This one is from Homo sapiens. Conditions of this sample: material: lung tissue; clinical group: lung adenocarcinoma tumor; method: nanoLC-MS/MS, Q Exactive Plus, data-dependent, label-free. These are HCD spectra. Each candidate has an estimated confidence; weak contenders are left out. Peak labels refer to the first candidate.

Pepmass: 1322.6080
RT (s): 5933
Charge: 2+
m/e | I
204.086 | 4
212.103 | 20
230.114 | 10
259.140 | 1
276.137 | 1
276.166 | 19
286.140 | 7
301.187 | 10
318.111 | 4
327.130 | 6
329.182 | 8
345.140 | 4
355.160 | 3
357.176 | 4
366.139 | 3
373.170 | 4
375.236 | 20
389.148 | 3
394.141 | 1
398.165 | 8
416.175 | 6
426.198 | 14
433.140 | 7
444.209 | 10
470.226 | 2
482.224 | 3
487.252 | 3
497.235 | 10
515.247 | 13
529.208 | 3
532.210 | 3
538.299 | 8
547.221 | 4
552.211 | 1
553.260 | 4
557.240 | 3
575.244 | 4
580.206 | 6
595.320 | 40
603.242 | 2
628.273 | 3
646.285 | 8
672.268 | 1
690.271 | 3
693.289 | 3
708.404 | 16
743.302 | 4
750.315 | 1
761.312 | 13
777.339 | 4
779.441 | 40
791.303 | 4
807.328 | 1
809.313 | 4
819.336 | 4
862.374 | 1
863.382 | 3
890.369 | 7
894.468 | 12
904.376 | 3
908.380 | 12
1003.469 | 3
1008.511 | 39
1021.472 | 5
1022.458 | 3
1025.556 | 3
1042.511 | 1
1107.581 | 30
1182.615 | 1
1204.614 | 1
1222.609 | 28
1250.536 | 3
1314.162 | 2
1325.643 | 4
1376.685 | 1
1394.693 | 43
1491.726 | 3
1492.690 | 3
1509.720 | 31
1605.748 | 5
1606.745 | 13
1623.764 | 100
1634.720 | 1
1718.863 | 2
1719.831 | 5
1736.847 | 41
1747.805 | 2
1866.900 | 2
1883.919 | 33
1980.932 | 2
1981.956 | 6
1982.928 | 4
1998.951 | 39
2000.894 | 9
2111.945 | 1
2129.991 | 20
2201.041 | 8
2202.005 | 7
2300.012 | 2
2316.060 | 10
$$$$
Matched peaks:
y2 +TR: 276.166
y3 +V: 375.236
y4 +Y: 538.299
y5 +G: 595.320
y6 +L: 708.404
y7 +A: 779.441
y8 +D: 894.468
y9 +N: 1008.511
y10 +V: 1107.581
y11 +D: 1222.609
y13 +AT: 1394.693
y14 +D: 1509.720
y15 +N: 1623.764
y16 +I: 1736.847
y17 +F: 1883.919
y18 +D: 1998.951
y19 +M: 2129.991
y21 +DA: 2316.060
b3 +ASA: 230.114
b4 +V: 329.182
b5 +D: 444.209
b6 +A: 515.247
b7 +M: 646.285
b8 +D: 761.312
b9 +F: 908.380
b10 +I: 1021.472
b12 +ND: 1250.536
y2-NH3: 259.140
y13-H2O: 1376.685
y14-NH3: 1492.690
y15-H2O: 1605.748
y15-NH3: 1606.745
y16-NH3: 1719.831
y17-NH3: 1866.900
y18-H2O: 1980.932
b3-H2O: 212.103
b5-H2O: 426.198
b6-H2O: 497.235
b7-H2O: 628.273
b8-H2O: 743.302
b9-H2O: 890.369
a4: 301.187
a6: 487.252
internal AVD: 286.140
internal DAM: 318.111
internal AVDA: 357.176
internal SAVD: 373.170
internal MDF: 394.141
internal DAMD: 433.140
Best hit: ASAVDAMDFINDATDVNDALGYVTR, probability 99%
Modifications: none | Precursor mass error: -4.1 ppm | Protein match: Collagen alpha-1(VI) chain (COL6A1, P12109) | Location: 901-925 | Residues whose order the peaks leave open: A1-A3, A13-T14, T24-R25